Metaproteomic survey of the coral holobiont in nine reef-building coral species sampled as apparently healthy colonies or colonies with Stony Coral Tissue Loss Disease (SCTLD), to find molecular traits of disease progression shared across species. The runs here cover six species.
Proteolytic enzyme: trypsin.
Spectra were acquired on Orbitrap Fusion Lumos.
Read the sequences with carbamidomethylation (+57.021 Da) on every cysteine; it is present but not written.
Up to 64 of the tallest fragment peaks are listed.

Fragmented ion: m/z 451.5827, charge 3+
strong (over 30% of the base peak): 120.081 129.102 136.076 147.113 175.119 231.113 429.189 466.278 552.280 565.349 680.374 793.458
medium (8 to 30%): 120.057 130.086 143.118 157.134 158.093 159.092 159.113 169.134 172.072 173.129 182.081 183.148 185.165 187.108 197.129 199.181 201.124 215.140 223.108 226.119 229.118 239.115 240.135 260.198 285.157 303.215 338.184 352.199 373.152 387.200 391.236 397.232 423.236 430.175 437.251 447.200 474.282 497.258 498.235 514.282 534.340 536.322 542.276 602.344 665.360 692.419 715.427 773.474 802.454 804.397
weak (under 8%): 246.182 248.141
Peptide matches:
- QFNGIIDVYRK 0.99
Modified residues: none | Bond coverage: 7 of 10 | Observed mass: 1351.726 Da | Order not fixed by the main ion series: Q1-G4
Fragment matches:
y1: 147.113
y2: 303.215
y3: 466.278
y4: 565.349
y5: 680.374
y6: 793.458
y6^2: 397.232
b4: 447.200
y1-H2O: 129.102
y1-NH3: 130.086
b3-NH3: 373.152
b4-H2O: 429.189
b4-NH3: 430.175
b5-H2O: 542.276
a2: 248.141
int(NG): 172.072
int(ID-CO): 201.124
int(ID): 229.118
int(NGI): 285.157
imm. F: 120.081
imm. Y: 136.076